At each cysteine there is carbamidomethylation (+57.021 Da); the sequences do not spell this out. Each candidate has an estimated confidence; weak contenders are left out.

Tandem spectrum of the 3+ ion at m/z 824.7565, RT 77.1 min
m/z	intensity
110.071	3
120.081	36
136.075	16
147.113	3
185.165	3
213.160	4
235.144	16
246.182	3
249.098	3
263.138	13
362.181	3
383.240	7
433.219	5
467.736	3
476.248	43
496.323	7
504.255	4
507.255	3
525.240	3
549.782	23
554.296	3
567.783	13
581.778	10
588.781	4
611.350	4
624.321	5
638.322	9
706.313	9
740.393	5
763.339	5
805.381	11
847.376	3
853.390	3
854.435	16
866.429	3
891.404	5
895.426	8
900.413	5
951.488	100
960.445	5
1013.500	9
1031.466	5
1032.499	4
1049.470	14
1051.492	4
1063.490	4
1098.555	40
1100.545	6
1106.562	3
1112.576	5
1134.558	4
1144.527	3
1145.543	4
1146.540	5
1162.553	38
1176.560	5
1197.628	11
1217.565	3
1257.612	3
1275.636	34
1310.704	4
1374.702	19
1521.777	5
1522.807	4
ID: VYFTDHGATGILVFPNEDLHVK (confident)
Modified residues: none | Molecular formula: C115H170N28O33 | Error: -0.3 ppm | Intensity explained: 78% | Backbone bonds with an ion: 15 of 21 | Species: Rattus norvegicus | Neutral mass: 2471.248 Da | Specificity: one end was not made by the enzyme | Order not shown by the fragments: V1-Y2, F3-H6, G7-A8, T9-G10
Interpreted peaks: {"imm. H": 110.071, "imm. F": 120.081, "imm. Y": 136.075, "y1": 147.113, "int(LV-CO)": 185.165, "int(LV)": 213.160, "a2": 235.144, "y2": 246.182, "b2": 263.138, "y3": 383.240, "y8-NH3²⁺": 467.736, "y8²⁺": 476.248, "y4": 496.323, "b10²⁺": 525.240, "y9²⁺": 549.782, "b11²⁺": 581.778, "y5": 611.350, "b12²⁺": 638.322, "int(PNEDLH)": 706.313, "y6": 740.393, "b6": 763.339, "y7": 854.435, "b8": 891.404, "y8": 951.488, "b10-H2O": 1031.466, "b10": 1049.470, "y9": 1098.555, "a11": 1134.558, "b11": 1162.553, "y10": 1197.628, "b12": 1275.636, "y11": 1310.704, "b13": 1374.702, "b14": 1521.777}

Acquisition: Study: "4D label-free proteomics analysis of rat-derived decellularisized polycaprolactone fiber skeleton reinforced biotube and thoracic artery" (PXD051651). The sample comes from Rattus norvegicus. Sample details: material: decellularized polycaprolactone fiber reinforced biotube. Protein cleavage by trypsin. MS2 spectra: HCD, acquired on Orbitrap Fusion.